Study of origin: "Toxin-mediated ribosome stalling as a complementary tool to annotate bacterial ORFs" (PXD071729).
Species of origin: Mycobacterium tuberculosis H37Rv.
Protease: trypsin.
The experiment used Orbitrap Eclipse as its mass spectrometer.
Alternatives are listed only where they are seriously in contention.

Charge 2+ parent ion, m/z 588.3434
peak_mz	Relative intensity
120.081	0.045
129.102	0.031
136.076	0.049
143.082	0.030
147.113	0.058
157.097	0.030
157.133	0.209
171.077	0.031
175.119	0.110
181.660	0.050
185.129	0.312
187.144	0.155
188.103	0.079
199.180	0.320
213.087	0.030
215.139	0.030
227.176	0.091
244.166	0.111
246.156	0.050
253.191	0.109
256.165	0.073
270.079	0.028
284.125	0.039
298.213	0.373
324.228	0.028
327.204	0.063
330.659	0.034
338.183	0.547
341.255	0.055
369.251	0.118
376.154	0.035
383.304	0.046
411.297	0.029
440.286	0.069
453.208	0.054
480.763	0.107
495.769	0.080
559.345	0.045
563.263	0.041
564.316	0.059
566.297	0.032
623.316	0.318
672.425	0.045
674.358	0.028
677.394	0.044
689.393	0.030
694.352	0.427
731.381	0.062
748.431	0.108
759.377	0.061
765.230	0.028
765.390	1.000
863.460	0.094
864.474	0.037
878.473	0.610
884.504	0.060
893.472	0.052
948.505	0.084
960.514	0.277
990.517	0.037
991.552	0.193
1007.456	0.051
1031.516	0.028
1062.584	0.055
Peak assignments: y1 at 175.119; y2 at 338.183; y3 at 453.208; y4 at 566.297; y5 at 623.316; y6 at 694.352; y7 at 765.390; y8 at 878.473; y9 at 991.552; b2 at 185.129; b3 at 298.213; b4 at 411.297; a2 at 157.133; a4 at 383.304; AA internal at 143.082; II-CO internal at 199.180; II internal at 227.176; IAA internal at 256.165; AIIA internal at 369.251; immonium Y at 136.076
First choice: LAIIAAGIDYR
Est. probability: 99%
Competing matches: -
Chemical formula: C54H90N14O15 | Theoretical neutral mass: 1174.6710 Da | Explained intensity: 65% | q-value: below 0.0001 | From protein: Possible acyl-CoA dehydrogenase FadE36 (fadE36, O69727) | Species: Mycobacterium tuberculosis
Another precursor seems to contribute: NTPDALEFIR [z=2] - y4 at 564.316; y5 at 677.394; y6 at 748.431; y7 at 863.460; y8 at 960.514